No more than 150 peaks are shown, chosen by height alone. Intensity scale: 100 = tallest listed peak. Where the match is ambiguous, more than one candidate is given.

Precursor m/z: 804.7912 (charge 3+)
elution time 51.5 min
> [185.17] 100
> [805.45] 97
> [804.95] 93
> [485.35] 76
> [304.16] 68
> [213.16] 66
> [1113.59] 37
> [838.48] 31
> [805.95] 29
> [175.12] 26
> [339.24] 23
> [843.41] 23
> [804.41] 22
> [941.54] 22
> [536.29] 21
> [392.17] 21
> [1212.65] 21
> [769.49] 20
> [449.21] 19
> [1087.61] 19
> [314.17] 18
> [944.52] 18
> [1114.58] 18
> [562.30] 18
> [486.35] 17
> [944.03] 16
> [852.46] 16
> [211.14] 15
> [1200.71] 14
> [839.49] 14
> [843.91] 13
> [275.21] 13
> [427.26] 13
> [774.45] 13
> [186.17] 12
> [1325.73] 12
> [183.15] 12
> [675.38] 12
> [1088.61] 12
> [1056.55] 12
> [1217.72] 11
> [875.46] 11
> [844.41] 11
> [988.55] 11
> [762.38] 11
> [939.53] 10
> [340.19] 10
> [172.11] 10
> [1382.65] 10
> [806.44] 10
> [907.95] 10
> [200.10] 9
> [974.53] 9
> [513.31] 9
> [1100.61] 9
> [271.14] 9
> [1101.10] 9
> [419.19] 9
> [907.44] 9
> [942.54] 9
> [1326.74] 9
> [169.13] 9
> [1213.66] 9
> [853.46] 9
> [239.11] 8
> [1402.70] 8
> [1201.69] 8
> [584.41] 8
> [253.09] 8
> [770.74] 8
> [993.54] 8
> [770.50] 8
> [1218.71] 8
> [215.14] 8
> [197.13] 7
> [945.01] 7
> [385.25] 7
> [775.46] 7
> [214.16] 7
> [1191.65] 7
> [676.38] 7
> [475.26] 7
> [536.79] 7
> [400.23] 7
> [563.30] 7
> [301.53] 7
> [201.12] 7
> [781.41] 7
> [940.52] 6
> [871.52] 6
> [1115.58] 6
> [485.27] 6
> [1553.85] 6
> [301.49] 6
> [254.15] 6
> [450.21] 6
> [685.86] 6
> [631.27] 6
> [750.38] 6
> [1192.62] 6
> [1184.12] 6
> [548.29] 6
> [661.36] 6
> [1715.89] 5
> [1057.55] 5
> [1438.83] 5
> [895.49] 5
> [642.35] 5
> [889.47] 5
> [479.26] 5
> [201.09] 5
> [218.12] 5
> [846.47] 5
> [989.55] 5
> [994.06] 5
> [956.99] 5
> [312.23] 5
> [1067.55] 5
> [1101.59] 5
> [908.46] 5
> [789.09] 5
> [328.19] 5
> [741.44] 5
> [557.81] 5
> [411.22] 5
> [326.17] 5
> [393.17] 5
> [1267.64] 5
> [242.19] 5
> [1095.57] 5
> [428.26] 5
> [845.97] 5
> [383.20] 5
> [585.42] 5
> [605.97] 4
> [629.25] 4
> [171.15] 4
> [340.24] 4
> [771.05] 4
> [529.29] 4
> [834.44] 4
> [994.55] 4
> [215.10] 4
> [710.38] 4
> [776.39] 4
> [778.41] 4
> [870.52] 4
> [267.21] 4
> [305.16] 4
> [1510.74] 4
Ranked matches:
  IVVDVPVHDIIVGN[Deamidated]GDGQVPLKK	0.98
Formula: C109H182N28O33
Calculated mass: 2411.3424 Da
Precursor error: +3.9 ppm
Bonds covered: 17 of 22
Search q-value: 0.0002
Precursor neutral mass: 2411.352 Da
Fragment annotation: 169.13 internal VP-CO | 183.15 internal PL-CO | 185.17 a2 | 186.17 a2+i | 197.13 internal VP | 211.14 internal PL | 213.16 b2 | 214.16 b2+i | 215.10 internal VD | 242.19 internal LK | 253.09 internal HD | 275.21 y2 | 312.23 b3 | 314.17 internal VVD | 339.24 internal PLK | 340.24 internal PLK+i | 385.25 y7²⁺ | 411.22 internal VDVP | 427.26 b4 | 428.26 b4+i | 449.21 internal PVHD | 479.26 internal HDII | 485.35 y4 | 486.35 y4+i | 548.29 y11-H2O²⁺ | 562.30 internal PVHDI | 563.30 internal PVHDI+i | 584.41 y5 | 675.38 internal PVHDII | 676.38 internal PVHDII+i | 769.49 y7 | 845.97 y16²⁺ | 846.47 y16²⁺+i | 895.49 y17²⁺ | 941.54 y9 | 942.54 y9+i | 944.03 y18²⁺ | 974.53 b9 | 993.54 y19²⁺ | 1056.55 y10 | 1057.55 y10+i | 1087.61 b10 | 1088.61 b10+i | 1095.57 y11-H2O | 1100.61 y21²⁺ | 1113.59 y11 | 1200.71 b11 | 1212.65 y12 | 1213.66 y12+i | 1325.73 y13 | 1326.74 y13+i | 1438.83 y14 | 1553.85 y15

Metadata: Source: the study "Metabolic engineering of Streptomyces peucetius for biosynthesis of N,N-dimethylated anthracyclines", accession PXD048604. The analysed material came from Streptomyces peucetius subsp. caesius. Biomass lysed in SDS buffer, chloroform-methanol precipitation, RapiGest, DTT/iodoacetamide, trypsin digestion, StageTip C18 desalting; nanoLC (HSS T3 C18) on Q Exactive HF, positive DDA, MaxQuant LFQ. Proteins were cut into peptides with trypsin. Fragmentation was carried out by HCD, with Q Exactive HF as the instrument.